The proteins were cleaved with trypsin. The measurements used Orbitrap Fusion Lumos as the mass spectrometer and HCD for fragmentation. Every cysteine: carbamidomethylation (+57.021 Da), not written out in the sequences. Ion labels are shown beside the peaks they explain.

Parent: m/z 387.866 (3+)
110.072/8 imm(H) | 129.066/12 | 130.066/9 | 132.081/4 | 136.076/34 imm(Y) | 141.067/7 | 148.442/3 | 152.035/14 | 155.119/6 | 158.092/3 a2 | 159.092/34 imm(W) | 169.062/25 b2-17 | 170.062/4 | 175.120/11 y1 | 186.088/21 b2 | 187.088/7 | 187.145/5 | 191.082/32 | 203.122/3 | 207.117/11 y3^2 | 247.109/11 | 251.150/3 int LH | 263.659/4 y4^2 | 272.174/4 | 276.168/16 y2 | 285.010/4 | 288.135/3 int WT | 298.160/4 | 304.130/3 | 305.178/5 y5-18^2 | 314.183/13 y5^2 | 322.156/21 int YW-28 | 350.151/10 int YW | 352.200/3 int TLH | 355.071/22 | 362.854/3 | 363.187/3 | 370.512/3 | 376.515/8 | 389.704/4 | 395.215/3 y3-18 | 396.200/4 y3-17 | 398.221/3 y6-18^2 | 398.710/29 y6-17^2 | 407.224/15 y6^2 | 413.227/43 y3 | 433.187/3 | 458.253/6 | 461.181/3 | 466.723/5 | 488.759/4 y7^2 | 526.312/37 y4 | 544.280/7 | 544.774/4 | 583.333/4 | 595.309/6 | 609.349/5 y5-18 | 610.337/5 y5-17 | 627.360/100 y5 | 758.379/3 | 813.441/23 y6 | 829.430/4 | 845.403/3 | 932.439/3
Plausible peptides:
1) GQYWTLHTR (99%)
Calculated mass: 1160.5727 Da | Matched intensity: 69% | Backbone bonds with an ion: 7 of 8 | Residues whose order the peaks leave open: G1-Q2